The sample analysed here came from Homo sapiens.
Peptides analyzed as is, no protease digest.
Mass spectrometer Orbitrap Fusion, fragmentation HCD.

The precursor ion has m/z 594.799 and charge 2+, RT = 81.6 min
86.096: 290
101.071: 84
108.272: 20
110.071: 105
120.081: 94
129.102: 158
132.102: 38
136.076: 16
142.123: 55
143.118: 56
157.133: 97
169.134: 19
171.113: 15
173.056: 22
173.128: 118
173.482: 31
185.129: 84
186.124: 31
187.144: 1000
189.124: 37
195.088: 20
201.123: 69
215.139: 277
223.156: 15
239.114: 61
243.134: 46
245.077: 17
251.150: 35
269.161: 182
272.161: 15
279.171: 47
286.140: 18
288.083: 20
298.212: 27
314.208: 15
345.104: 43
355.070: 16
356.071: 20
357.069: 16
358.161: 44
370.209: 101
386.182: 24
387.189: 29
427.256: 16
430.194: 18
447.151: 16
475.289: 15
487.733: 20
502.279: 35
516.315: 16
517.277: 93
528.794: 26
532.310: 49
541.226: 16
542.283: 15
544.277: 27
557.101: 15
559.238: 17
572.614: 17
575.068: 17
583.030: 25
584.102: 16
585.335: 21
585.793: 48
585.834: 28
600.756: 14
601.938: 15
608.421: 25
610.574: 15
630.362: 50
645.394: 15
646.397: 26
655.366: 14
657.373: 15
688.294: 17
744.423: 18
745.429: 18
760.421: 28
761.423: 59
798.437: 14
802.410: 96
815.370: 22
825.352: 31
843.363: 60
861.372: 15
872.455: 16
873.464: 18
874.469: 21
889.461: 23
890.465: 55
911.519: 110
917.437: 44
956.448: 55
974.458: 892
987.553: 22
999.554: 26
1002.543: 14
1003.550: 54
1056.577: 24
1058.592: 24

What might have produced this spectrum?
TIGDGDIFTHL
Confidence: high, 99%

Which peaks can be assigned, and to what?
86.10 imm(L/I), 110.07 imm(H), 120.08 imm(F), 132.10 y1, 143.12 int(IG-CO), 171.11 int(IG), 173.06 int(GD), 187.14 a2, 215.14 b2, 239.11 int(TH), 251.15 y2-H2O, 269.16 y2, 272.16 b3, 286.14 int(IGD), 288.08 int(DGD), 345.10 int(GDGD), 370.21 y3, 386.18 int(FTH), 387.19 b4, 487.73 y9^2+, 517.28 y4, 541.23 b6-H2O, 544.28 y10^2+, 559.24 b6, 585.79 p-H2O^2+, 630.36 y5, 802.41 y7, 917.44 y8, 956.45 y9-H2O, 974.46 y9
Probable co-eluting peptide: ALLEDLGKASGL (2+), giving 185.13 b2, 189.12 y2, 298.21 b3, 427.26 b4, 475.29 y5, 532.31 y6, 542.28 b5, 645.39 y7, 655.37 b6, 760.42 y8, 889.46 y9, 911.52 b9, 1002.54 y10